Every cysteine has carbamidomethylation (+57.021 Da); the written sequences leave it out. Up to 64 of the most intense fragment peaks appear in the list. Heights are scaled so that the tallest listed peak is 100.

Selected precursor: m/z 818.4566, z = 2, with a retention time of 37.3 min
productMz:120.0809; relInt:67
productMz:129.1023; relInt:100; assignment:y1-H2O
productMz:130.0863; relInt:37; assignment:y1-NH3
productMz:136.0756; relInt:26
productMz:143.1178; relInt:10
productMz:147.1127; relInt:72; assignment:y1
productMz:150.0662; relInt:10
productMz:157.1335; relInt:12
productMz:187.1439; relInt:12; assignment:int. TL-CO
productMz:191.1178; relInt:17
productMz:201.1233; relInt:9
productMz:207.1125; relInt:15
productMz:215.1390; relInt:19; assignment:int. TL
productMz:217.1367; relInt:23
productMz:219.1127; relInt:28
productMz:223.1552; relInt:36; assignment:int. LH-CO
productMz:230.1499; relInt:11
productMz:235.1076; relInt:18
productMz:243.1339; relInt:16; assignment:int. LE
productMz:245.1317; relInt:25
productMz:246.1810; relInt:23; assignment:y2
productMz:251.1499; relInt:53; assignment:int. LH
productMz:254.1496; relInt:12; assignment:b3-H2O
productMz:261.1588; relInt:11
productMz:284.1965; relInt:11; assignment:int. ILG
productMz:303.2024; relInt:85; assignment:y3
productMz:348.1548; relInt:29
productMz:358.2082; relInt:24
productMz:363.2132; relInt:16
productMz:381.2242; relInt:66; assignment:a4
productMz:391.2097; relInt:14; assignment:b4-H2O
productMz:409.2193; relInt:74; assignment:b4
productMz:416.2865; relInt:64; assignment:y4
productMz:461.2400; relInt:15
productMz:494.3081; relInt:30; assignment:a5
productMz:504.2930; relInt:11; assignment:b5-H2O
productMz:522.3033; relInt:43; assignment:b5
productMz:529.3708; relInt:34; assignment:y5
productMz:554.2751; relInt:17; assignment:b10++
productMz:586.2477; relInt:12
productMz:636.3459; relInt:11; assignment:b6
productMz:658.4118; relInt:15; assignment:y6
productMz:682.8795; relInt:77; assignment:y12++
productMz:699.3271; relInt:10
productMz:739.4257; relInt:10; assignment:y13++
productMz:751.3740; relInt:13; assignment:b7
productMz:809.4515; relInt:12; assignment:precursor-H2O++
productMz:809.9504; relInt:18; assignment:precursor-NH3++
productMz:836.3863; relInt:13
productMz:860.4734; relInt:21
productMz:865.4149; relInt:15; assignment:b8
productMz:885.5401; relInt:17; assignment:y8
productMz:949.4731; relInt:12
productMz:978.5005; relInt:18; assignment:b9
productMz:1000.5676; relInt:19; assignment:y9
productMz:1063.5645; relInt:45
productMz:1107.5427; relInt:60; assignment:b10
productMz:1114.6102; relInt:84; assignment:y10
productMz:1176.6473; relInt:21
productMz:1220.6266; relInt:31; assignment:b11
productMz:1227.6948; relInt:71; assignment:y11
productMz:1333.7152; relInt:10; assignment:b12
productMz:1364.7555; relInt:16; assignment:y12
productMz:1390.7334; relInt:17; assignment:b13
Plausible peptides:
1) GTLHLNDNLEILGVK [high]
Modified residues: none; Elemental formula: C72H122N20O23; Mass error: -0.3 ppm; Bond coverage: 13 of 14; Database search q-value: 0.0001; Protein: Elongation factor Tu (tuf, C7GG86); Species: Roseburia intestinalis; Stretches of unproven order: G1-T2

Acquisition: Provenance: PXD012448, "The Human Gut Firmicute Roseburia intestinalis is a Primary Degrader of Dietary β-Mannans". Sample origin: Roseburia intestinalis L1-82. Mid-exponential cultures; bead-beating lysis, TCA precipitation, SDS-PAGE cut into five slices, in-gel tryptic digestion, C18 ZipTip desalting; nanoLC-MS/MS on Q Exactive; MaxQuant label-free quantification. Protease for the digest: trypsin. Mass spectrometer: Q Exactive. Fragmentation method: HCD.